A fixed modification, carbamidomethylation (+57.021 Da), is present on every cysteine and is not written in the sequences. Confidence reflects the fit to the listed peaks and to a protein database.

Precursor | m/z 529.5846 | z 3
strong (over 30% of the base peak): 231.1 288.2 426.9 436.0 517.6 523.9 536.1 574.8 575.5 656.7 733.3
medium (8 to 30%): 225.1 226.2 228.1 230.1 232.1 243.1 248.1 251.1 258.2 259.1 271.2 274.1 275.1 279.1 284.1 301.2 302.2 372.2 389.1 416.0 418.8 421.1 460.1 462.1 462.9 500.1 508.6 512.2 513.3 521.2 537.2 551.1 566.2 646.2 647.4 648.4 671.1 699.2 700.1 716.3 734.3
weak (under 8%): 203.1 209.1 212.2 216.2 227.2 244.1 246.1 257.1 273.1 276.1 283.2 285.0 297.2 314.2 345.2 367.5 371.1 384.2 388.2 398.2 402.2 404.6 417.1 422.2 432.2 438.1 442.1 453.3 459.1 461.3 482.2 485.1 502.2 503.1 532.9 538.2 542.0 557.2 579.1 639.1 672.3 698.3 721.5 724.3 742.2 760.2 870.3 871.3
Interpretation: QFYDYHSWANKK - 0.99
Formula: C75H99N19O20; Calculated mass: 1585.7314 Da; Mass error: +0.4 ppm; Share of listed intensity explained: 38%; Bonds covered: 8 of 11; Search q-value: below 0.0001; From protein: Uncharacterized protein YisT (yisT, O07939); Organism: Bacillus subtilis; Measured neutral mass: 1585.732 Da; Order not fixed by the main ion series: Q1-Y3
Assigned peaks:
275.1 → y2+
389.1 → y3+
460.1 → y4+
646.2 → y5+
733.3 → y6+
870.3 → y7+
436.0 → y7++
517.6 → y8++
574.8 → y9++
372.2 → y3-NH3+
421.1 → b3-H2O+
536.1 → b4-H2O+
418.8 → b6-H2O++
248.1 → a2+
258.2 → b2-H2O+ or y2-NH3+
656.7 → b10++ or y10++
523.9 → p-H2O+++
461.3 → y4+ isotope
537.2 → b4-H2O+ isotope
734.3 → y6+ isotope
871.3 → y7+ isotope

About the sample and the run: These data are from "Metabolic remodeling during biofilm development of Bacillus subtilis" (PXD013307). The sample was prepared from Bacillus subtilis subsp. subtilis NCIB 3610 = ATCC 6051 = DSM 10. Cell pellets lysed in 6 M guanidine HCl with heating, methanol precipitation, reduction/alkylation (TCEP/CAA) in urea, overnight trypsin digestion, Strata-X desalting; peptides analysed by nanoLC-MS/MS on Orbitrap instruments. Sample details: strain: NCIB 3610; material: pellicle biofilm cells; time: 28 h. Digestion enzyme: trypsin. Fragmentation used: HCD. The fragment scans are low resolution (about ±0.5 m/z).